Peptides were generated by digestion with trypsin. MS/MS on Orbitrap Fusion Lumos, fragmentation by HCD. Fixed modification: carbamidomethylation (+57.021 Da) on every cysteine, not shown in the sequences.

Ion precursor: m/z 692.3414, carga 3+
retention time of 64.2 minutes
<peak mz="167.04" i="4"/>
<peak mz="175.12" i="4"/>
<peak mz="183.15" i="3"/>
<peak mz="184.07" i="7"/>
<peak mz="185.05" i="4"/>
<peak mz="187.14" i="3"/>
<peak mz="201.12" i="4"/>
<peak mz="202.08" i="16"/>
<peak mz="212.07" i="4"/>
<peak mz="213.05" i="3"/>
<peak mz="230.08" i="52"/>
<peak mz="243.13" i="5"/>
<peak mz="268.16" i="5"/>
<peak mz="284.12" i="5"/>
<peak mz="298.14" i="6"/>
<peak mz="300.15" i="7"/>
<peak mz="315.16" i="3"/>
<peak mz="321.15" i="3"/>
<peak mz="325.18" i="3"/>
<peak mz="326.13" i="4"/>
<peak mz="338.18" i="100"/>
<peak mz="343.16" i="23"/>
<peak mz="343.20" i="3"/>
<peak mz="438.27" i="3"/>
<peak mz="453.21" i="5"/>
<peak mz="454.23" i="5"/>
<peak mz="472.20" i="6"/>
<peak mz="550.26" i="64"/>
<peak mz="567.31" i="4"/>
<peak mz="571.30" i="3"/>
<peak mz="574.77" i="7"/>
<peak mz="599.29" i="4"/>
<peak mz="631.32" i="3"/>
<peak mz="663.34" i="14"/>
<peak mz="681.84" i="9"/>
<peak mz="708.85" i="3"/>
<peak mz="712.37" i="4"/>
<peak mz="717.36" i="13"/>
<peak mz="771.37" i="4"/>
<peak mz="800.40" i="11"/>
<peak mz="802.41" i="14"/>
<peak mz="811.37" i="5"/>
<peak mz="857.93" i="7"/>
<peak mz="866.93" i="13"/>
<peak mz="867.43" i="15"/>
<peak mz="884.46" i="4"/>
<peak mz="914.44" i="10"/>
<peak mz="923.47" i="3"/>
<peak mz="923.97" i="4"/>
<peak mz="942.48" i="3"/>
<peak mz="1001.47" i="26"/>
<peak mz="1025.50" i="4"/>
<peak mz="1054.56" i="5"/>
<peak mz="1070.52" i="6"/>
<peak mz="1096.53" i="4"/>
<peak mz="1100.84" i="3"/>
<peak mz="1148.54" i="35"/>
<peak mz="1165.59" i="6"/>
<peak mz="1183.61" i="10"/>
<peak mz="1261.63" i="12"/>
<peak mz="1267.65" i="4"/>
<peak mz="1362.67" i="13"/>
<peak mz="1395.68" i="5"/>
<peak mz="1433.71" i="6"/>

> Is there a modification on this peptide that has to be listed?
Modifications to report: none.

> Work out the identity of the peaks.
y1 (175.12) | y2 (338.18) | y3 (453.21) | y4 (550.26) | y5 (663.34) | y6 (800.40) | y7 (914.44) | y8 (1001.47) | y9 (1148.54) | y9 2+ (574.77) | y10 (1261.63) | y10 2+ (631.32) | y11 (1362.67) | y11 2+ (681.84) | y12 (1433.71) | y12 2+ (717.36) | y14 2+ (802.41) | y15 2+ (866.93) | y16 2+ (923.47) | b2 (230.08) | b3 (343.16) | b4 (472.20) | y2-NH3 (321.15) | y12-NH3 2+ (708.85) | y15-H2O 2+ (857.93) | b2-H2O (212.07) | b2-NH3 (213.05) | b3-NH3 (326.13) | a2 (202.08) | a3 (315.16) | internal IE (243.13) | internal IEG (300.15) | internal GLAT (343.20) | y15 2+ 13C (867.43) | y16 2+ 13C (923.97)

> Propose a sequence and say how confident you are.
NDIEGLATLFSNHIPDYR
ID confidence: 0.99

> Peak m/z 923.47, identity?
What appears at m/z 923.47 is y16 2+, namely the last 16 residues (IEGLATLFSNHIPDYR), charge 2+.

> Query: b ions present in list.
b2, b3 and b4.

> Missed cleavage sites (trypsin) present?
Zero.